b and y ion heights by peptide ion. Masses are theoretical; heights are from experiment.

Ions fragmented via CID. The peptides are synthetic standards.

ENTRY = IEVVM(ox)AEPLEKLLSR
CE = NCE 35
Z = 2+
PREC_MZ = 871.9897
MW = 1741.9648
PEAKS
243.134   1 b2 | 262.151   1 y2 | 342.202   11 b3 | 375.235   5 y3
441.271   3 b4 | 478.300   3 y8++ | 488.319   7 y4 | 578.340   2 y10++
588.306   5 b5 | 616.414   14 y5 | 628.334   2 b11++ | 651.858   9 y11++
659.343   5 b6 | 684.876   1 b12++ | 701.392   17 y12++ | 741.418   4 b13++
745.457   6 y6 | 750.926   43 y13++ | 788.386   8 b7 | 815.448   4 y14++
858.541   3 y7 | 885.439   2 b8 | 955.594   100 y8 | 998.523   1 b9
1084.636   31 y9 | 1127.565   4 b10 | 1155.673   44 y10 | 1255.660   1 b11
1302.709   21 y11 | 1368.744   5 b12 | 1401.777   7 y12 | 1481.828   3 b13
1500.845   2 y13 | 1568.860   2 b14

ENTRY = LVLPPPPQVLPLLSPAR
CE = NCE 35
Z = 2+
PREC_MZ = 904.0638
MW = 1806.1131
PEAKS
326.244   1 b3 | 343.209   1 y3 | 423.297   1 b4 | 430.241   1 y4
520.349   1 b5 | 543.325   1 y5 | 547.340   1 y10++ | 595.866   1 y11++
617.402   1 b6 | 644.393   5 y12++ | 656.409   1 y6 | 692.919   3 y13++
714.455   1 b7 | 741.446   100 y14++ | 753.462   2 y7 | 797.988   15 y15++
842.513   1 b8 | 847.522   1 y16++ | 866.546   1 y8 | 941.582   1 b9
965.614   1 y9 | 1054.666   1 b10 | 1093.673   1 y10 | 1151.719   1 b11
1190.726   1 y11 | 1264.803   1 b12 | 1287.778   1 y12 | 1377.887   1 b13
1384.831   4 y13 | 1464.919   1 b14 | 1481.884   3 y14 | 1594.968   1 y15
1633.009   1 b16

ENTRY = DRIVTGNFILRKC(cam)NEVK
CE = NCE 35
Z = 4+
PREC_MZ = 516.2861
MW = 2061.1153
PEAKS
147.113   1 y1 | 188.116   1 y3++ | 193.113   1 b3++ | 245.137   1 y4++
246.181   20 y2 | 259.802   1 y6+++ | 272.135   5 b2 | 293.171   3 b5++
321.682   1 b6++ | 325.152   3 y5++ | 349.531   2 y8+++ | 375.224   2 y3
378.704   7 b7++ | 385.219   13 b3 | 387.225   10 y9+++ | 389.200   2 y6++
429.251   6 b11+++ | 436.248   30 y10+++ | 452.238   19 b8++ | 467.250   9 y7++
474.262   19 y11+++ | 484.288   39 b4 | 489.267   10 y4 | 493.270   28 y12+++
508.780   2 b9++ | 523.792   33 y8++ | 525.293   3 b13+++ | 526.952   11 y13+++
563.307   3 b14+++ | 565.322   2 b10++ | 580.334   100 y9++ | 585.336   20 b5
597.670   5 y15+++ | 606.321   59 b15+++ | 639.344   7 b16+++ | 642.357   17 b6
643.372   17 b11++ | 649.297   8 y5 | 649.703   17 y16+++ | 653.869   65 y10++
707.420   3 b12++ | 710.890   26 y11++ | 739.401   33 y12++ | 756.400   28 b7
777.392   2 y6 | 787.435   3 b13++ | 789.925   21 y13++ | 839.459   1 y14++
844.457   1 b14++ | 903.468   14 b8 | 933.493   1 y7 | 1016.552   1 b9
1046.578   1 y8

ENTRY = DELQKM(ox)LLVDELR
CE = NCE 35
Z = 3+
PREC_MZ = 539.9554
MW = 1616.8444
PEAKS
175.119   1 y1 | 209.126   1 y3++ | 245.077   4 b2 | 266.640   1 y4++
288.203   5 y2 | 307.661   1 b5++ | 316.174   10 y5++ | 358.161   2 b3
372.716   4 y6++ | 381.179   2 b6++ | 417.246   7 y3 | 429.258   3 y7++
437.721   24 b7++ | 486.219   11 b4 | 502.776   4 y8++ | 532.273   35 y4
543.797   2 b9++ | 566.823   5 y9++ | 601.310   7 b10++ | 614.314   2 b5
631.341   100 y5 | 665.832   6 b11++ | 687.395   17 y11++ | 722.374   3 b12++
744.425   9 y6 | 751.916   1 y12++ | 761.350   4 b6 | 857.509   2 y7
874.434   15 b7 | 987.518   10 b8 | 1004.544   1 y8 | 1086.586   1 b9
1330.656   1 b11

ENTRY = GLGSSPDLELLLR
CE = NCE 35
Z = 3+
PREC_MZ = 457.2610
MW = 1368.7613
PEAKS
171.113   6 b2 | 175.119   16 y1 | 201.147   8 y3++ | 228.134   3 b3
257.689   33 y4++ | 288.203   64 y2 | 315.166   8 b4 | 322.211   9 y5++
378.753   47 y6++ | 401.287   100 y3 | 402.198   26 b5 | 499.251   7 b6
514.371   78 y4 | 528.308   17 y9++ | 571.824   56 y10++ | 600.335   26 y11++
614.278   12 b7 | 643.414   14 y5 | 656.877   3 y12++ | 727.362   9 b8
756.498   2 y6 | 856.405   18 b9 | 871.525   1 y7 | 968.578   1 y8
969.489   3 b10 | 1082.573   1 b11